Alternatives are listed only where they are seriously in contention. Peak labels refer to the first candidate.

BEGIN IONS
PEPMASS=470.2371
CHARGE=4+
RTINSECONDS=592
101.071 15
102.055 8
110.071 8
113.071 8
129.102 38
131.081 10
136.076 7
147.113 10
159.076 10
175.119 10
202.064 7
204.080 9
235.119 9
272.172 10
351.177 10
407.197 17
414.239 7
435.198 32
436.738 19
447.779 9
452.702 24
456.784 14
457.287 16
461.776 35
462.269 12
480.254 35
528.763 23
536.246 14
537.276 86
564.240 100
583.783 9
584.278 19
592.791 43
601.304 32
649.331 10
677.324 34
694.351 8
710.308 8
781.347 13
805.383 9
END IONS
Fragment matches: Q immonium = 101.071, E immonium = 102.055, Y immonium = 136.076, y1 = 175.119, y2 = 272.172, b3 = 435.198, y8^2+ = 436.738, y4 = 457.287, y9^2+ = 480.254, y10-17^2+ = 528.763, a4 = 536.246, y10^2+ = 537.276, b4 = 564.240, y11-17^2+ = 592.791, y11^2+ = 601.304, y12-17^2+ = 649.331, b5 = 677.324, b6 = 805.383
ID: RYDELQNSSGRDGKPR, 0.99
Formula: C76H124N28O28; Precursor error: +2.8 ppm; Intensity explained: 63%; Bonds covered: 9 of 15; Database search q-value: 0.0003; Source protein: Protein furry homolog (FRY, Q5TBA9); Location: 2343-2358

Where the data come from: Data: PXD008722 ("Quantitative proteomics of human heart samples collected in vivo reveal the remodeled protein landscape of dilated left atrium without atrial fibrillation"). Organism(s): Homo sapiens. Conditions of this sample: material: right atrium biopsy; clinical group: mitral valve regurgitation; fraction: 6. The protease used was trypsin. The peptide ions were fragmented by HCD; the mass spectrometer was Q Exactive.